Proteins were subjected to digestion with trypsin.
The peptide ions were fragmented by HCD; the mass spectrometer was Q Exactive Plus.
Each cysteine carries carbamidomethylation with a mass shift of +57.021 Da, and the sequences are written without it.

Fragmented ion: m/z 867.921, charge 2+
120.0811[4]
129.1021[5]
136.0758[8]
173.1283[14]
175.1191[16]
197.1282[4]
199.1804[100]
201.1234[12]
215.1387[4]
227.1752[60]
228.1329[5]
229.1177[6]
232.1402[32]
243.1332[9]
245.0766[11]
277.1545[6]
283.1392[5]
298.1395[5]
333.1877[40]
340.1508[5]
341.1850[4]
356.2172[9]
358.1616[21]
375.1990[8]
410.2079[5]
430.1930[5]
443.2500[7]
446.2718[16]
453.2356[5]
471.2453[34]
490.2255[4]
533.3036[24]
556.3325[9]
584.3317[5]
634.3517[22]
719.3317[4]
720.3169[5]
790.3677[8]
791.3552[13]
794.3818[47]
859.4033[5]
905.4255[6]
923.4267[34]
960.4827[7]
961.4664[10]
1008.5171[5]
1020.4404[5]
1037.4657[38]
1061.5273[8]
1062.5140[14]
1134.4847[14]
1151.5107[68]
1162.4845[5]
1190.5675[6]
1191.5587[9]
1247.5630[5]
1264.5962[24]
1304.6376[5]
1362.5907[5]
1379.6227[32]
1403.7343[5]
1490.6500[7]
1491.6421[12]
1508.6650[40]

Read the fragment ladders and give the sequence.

With a charge of 2+, the precursor at m/z 867.921 amounts to 1733.827 Da as a neutral molecule.

From the C-terminus, the y series, with water plus one proton (19.018) as its origin:
y1 175.1191: +156.1013 = R
y2 232.1402: +57.0211 = G
y3 333.1877: +101.0475 = T
y4 446.2718: +113.0841 = L/I
y5 533.3036: +87.0318 = S
y6 634.3517: +101.0481 = T
y7 794.3818: +160.0301 = C(+57.02)
y8 923.4267: +129.0449 = E
y9 1037.4657: +114.0390 = N
y10 1151.5107: +114.0450 = N
y11 1264.5962: +113.0855 = L/I
y12 1379.6227: +115.0265 = D
y13 1508.6650: +129.0423 = E
The whole peptide (MH+) lies 226.17 above the last y ion, matching perhaps L/I + L/I

b series from the N-terminal end, starting value H+ (1.007):
b2 227.1752: +226.1679 = perhaps L/I + L/I
b3 356.2172: +129.0420 = E
b4 471.2453: +115.0281 = D
b5 584.3317: +113.0864 = L/I

Together the steps give <226.1679>EDLNNECTSLTGR, with each open stretch written as its mass. Mass does not tell L from I, so L stands for either.

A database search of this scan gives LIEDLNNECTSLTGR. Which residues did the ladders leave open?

Gap 226.1679 -> LI (226.168)
Total: 1733.825 Da calculated, 1733.827 Da from the precursor.

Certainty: 99%
Fragment ions:
173.1283 → internal SL-CO
175.1191 → y1
197.1282 → internal LT-H2O
199.1804 → a2
201.1234 → internal SL
215.1387 → internal LT
227.1752 → b2
228.1329 → internal LN
229.1177 → internal DL
232.1402 → y2
243.1332 → internal IE
245.0766 → internal ED
333.1877 → y3
340.1508 → internal IED-H2O
356.2172 → b3
358.1616 → internal IED
443.2500 → a4
446.2718 → y4
453.2356 → b4-H2O
471.2453 → b4
533.3036 → y5
556.3325 → a5
584.3317 → b5
634.3517 → y6
794.3818 → y7
859.4033 → precursor-NH3++
923.4267 → y8
1020.4404 → y9-NH3
1037.4657 → y9
1134.4847 → y10-NH3
1151.5107 → y10
1247.5630 → y11-NH3
1264.5962 → y11
1362.5907 → y12-NH3
1379.6227 → y12
1490.6500 → y13-H2O
1491.6421 → y13-NH3
1508.6650 → y13